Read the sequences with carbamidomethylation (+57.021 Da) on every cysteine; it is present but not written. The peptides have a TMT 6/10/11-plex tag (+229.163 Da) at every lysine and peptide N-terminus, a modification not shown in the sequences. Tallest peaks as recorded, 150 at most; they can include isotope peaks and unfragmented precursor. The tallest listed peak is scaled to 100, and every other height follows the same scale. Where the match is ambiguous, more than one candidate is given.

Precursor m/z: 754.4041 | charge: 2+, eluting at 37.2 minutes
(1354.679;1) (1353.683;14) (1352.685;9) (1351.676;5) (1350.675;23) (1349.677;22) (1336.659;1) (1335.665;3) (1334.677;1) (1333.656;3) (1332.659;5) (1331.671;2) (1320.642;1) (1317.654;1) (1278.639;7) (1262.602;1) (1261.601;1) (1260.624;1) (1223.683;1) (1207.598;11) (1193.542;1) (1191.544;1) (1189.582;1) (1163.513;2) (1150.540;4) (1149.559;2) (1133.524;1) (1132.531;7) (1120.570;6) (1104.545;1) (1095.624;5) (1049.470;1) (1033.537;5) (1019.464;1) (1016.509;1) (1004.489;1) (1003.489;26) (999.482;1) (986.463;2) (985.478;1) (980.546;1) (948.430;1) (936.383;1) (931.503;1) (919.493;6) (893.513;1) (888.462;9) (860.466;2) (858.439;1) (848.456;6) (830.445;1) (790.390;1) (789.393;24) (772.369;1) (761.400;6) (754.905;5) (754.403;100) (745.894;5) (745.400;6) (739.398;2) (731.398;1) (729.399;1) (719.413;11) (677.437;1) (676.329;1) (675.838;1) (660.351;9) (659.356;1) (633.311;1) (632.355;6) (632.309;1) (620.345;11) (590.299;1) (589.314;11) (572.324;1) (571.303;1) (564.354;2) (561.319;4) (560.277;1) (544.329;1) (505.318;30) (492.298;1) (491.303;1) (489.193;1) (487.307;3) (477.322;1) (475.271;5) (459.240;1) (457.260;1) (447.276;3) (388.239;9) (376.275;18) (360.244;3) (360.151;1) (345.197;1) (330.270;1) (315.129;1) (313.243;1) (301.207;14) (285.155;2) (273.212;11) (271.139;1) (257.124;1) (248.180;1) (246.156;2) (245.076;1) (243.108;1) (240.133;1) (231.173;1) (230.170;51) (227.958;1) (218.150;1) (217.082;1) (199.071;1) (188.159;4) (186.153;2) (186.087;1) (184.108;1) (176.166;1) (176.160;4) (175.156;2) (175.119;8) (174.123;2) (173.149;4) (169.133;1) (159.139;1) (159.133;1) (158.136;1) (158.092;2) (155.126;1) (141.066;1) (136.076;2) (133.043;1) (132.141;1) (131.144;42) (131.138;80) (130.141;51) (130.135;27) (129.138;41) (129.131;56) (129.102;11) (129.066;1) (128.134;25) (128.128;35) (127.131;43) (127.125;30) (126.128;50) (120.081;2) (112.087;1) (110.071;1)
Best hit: ASSNAEVDEK
Assignment confidence: 99%
PTMs: only the fixed ones | Molecular formula: C57[13C]8H108N14[15N]2O24 | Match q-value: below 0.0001 | Protein: E1 ubiquitin-activating enzyme (Uba1, Q8T0L3) | Protein positions: 510-519 | Protein's organism: Drosophila melanogaster | Observed mass: 1506.794 Da
Identified fragments:
126.128  tag reporter
127.125  tag reporter
127.131  tag reporter
128.128  tag reporter
128.134  tag reporter
129.131  tag reporter
129.138  tag reporter
130.135  tag reporter
130.141  tag reporter
131.138  tag reporter
131.144  tag reporter
132.141  tag reporter 13C
158.092  int. NA-CO
186.087  int. NA
217.082  int. DE-CO
230.170  tag ion
231.173  tag ion 13C
245.076  int. DE
273.212  a1
301.207  b1
315.129  int. NAE
360.151  int. SSNA
360.244  a2
376.275  y1
388.239  b2
447.276  a3
457.260  b3-H2O
475.271  b3
487.307  y2-H2O
505.318  y2
561.319  a4
571.303  b4-H2O
589.314  b4
620.345  y3
632.355  a5
660.351  b5
719.413  y4
745.400  precursor-H2O²⁺
754.403  precursor²⁺
754.905  precursor²⁺ 13C
761.400  a6
772.369  b6-NH3
789.393  b6
790.390  b6 13C
830.445  y5-H2O
848.456  y5
860.466  a7
888.462  b7
919.493  y6
985.478  b8-H2O
986.463  b8-NH3
1003.489  b8
1004.489  b8 13C
1016.509  y7-NH3
1033.537  y7
1120.570  y8
1132.531  b9
1189.582  y9-H2O
1207.598  y9

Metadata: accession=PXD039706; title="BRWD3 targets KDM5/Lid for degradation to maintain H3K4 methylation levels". The sample material stems from Drosophila melanogaster. Recorded for this sample: material: embryos; time: 18-24 h after egg laying; extract: anti-HA immunoprecipitation; mixed conditions: BRWD3-HA IP and Oregon-R control IP, 3 replicates each. Proteins were digested with trypsin. Spectra from Orbitrap Fusion, fragmentation method HCD.